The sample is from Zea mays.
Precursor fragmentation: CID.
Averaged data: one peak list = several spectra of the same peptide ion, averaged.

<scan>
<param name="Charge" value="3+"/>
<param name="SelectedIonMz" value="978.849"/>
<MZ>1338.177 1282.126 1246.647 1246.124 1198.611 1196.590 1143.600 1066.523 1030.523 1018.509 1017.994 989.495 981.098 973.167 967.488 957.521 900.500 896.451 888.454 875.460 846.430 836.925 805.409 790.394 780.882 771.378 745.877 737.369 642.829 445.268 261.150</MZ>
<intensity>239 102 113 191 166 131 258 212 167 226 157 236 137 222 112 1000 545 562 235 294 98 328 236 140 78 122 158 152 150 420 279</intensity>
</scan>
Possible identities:
- IHAGAPGVTAPGATTSTSLTWGGGELVAIGGK | toss-up
Ion assignments: 957.521 y11 | 896.451 b20^2+ | 900.500 y10 | 445.268 y5 | 836.925 b19-18^2+ | 875.460 b10 | 261.150 y3 | 1143.600 y12 | 989.495 b21^2+ | 1018.509 b22^2+ iso1 | 973.167 precursor-17^3+ | 1030.523 y22^2+ | 745.877 b17^2+ | 1017.994 b22^2+ | 642.829 b15-18^2+